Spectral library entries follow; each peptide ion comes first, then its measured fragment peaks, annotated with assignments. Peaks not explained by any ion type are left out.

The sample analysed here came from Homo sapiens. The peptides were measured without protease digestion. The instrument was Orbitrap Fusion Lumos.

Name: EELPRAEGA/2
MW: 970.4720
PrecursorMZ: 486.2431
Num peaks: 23
102.055 18 a1
147.077 74 y2
173.093 13 internal AE-CO
201.088 16 internal AE
231.099 87 a2
241.083 73 b2-H2O
254.162 11 internal PR
259.093 147 b2
354.167 16 b3-H2O
454.243 42 internal PRAE
503.259 55 y5
511.264 34 internal PRAEG
582.302 91 y6-H2O
583.285 10 y6-NH3
600.312 999 y6
607.322 23 b5-H2O
678.360 30 b6-H2O
713.397 299 y7
807.403 158 b7-H2O
825.415 25 b7
842.440 42 y8
864.424 91 b8-H2O
882.435 15 b8
ID confidence: confident

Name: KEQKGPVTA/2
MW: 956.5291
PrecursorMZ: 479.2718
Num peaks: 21
173.093 12 y2-H2O
191.103 125 y2
240.135 25 b2-H2O
382.247 12 internal KGPV
386.205 17 b3
425.745 41 b8-H2O++
434.749 42 b8++
444.246 12 y5
470.268 37 prec-H2O++
514.300 31 b4
571.321 18 b5
572.342 33 y6
668.374 11 b6
683.375 15 y7-NH3
700.403 29 y7
739.448 142 a7
750.417 41 b7-NH3
767.444 214 b7
811.436 19 y8-H2O
829.444 107 y8
957.539 999 prec
ID confidence: confident

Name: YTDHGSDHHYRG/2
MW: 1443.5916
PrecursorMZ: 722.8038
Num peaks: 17
110.072 32 immonium H
395.205 16 y3
489.211 14 a4
517.206 13 b4
532.264 25 y4
669.324 76 y5
776.287 48 b7
871.384 24 y7
913.346 16 b8
928.406 116 y8
1047.454 20 y9-H2O
1065.466 185 y9
1162.471 11 y10-H2O
1180.486 89 y10
1263.520 12 y11-H2O
1281.539 48 y11
1444.605 999 prec
ID confidence: confident

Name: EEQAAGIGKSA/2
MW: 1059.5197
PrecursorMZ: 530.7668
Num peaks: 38
101.071 171 immonium Q
102.055 79 a1
129.066 37 internal AG
159.077 29 y2-H2O
177.088 159 y2
186.124 464 internal GK
228.135 29 internal GIG
231.098 218 a2
240.099 35 internal EQ-H2O
241.083 367 b2-H2O
258.109 118 internal EQ
259.093 188 b2
273.157 30 internal GKS
299.173 36 internal AGIG
299.209 47 internal IGK
305.183 120 y3
311.136 72 internal EQA-H2O
313.188 31 internal AAGI
329.146 31 internal EQA
344.194 44 y4-H2O
345.177 34 y4-NH3
356.230 104 internal GIGK
362.205 677 y4
369.142 999 b3-H2O
387.153 175 b3
440.179 590 b4-H2O
458.191 105 b4
475.289 156 y5
511.217 174 b5-H2O
514.300 117 y6-H2O
568.238 232 b6-H2O
585.338 95 y7-H2O
586.249 57 b6
603.349 903 y7
674.386 712 y8
784.435 400 y9-H2O
785.419 211 y9-NH3
802.445 400 y9
ID confidence: confident

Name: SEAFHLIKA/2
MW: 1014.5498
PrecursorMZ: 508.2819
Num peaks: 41
110.072 50 immonium H
120.081 31 immonium F
189.088 485 a2
201.124 52 y2-NH3
217.083 480 b2
218.151 323 y2
242.187 29 internal IK
251.151 68 internal HL
257.140 10 internal FH-CO
285.136 33 internal FH
288.120 190 b3
291.193 33 y5++
331.235 68 y3
356.173 140 internal AFH
364.236 58 internal HLI
398.220 86 internal FHL
407.194 11 a4
435.189 14 b4
444.320 97 y4
455.763 48 y8-H2O++
463.760 19 b8++
469.257 284 internal AFHL
492.331 27 internal HLIK
499.279 42 prec-H2O++
511.304 55 internal FHLI
544.253 88 a5
554.237 16 b5-H2O
572.248 225 b5
581.379 234 y5
657.338 119 a6
667.322 50 b6-H2O
685.333 627 b6
728.448 394 y6
770.422 89 a7
780.406 45 b7-H2O
782.458 28 y7-NH3
798.417 537 b7
799.485 849 y7
910.516 20 y8-H2O
928.528 158 y8
1015.560 999 prec
ID confidence: confident

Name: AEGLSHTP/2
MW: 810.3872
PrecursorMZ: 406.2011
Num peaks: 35
102.055 175 immonium E
110.072 85 immonium H
116.071 103 y1
173.093 999 a2
187.072 13 internal EG
197.104 25 internal SH-CO
199.108 13 y2-H2O
201.088 446 b2
217.119 53 y2
225.099 136 internal SH
239.115 108 internal HT
240.099 10 b3-H2O
258.109 131 b3
308.136 27 internal SHT-H2O
326.147 185 internal SHT
336.168 126 y3-H2O
338.183 13 internal LSH
354.178 75 y3
361.678 12 y7-H2O++
395.205 198 internal GLSH
423.200 243 y4-H2O
439.232 45 internal LSHT
441.211 162 y4
536.285 63 y5-H2O
554.295 82 y5
567.291 24 a6
577.276 10 b6-H2O
593.306 540 y6-H2O
595.286 15 b6
611.317 365 y6
668.339 16 a7
678.322 24 b7-H2O
696.333 21 b7
722.349 97 y7-H2O
740.360 52 y7
ID confidence: confident